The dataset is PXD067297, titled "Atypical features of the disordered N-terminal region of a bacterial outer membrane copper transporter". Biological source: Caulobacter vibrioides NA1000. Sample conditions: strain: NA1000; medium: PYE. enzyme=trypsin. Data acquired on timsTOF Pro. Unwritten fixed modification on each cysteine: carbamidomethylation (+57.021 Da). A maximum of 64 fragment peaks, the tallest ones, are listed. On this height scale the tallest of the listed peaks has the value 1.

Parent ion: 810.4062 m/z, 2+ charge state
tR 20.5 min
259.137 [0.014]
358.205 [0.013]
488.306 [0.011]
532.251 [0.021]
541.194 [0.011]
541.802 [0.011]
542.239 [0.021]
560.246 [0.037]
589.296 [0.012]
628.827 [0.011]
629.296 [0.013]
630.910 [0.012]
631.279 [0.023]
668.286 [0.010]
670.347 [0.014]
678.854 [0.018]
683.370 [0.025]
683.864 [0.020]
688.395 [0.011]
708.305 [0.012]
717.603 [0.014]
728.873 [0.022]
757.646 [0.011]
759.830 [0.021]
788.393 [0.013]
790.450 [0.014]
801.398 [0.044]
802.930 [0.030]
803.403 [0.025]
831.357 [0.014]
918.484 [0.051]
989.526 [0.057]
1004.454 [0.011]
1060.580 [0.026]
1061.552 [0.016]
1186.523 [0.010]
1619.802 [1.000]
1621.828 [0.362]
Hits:
1. YTTGHAAETEALVTR	0.90
Elemental formula: C69H110N20O25; Matched intensity: 64%; Bond coverage: 6 of 14; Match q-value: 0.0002; Measured neutral mass: 1618.798 Da; Order taken from the database: T2-H5, E10-R15
Fragment matches: 259.137 (y(2)-NH3+) | 358.205 (y(3)-NH3+) | 532.251 (a(5)+) | 542.239 (b(5)-H2O+) | 560.246 (b(5)+) | 631.279 (b(6)+) | 688.395 (y(6)+) | 728.873 (y(14)++) | 801.398 (precursor-H2O++) | 831.357 (b(8)+) | 918.484 (y(8)+) | 989.526 (y(9)+) | 1619.802 (precursor+)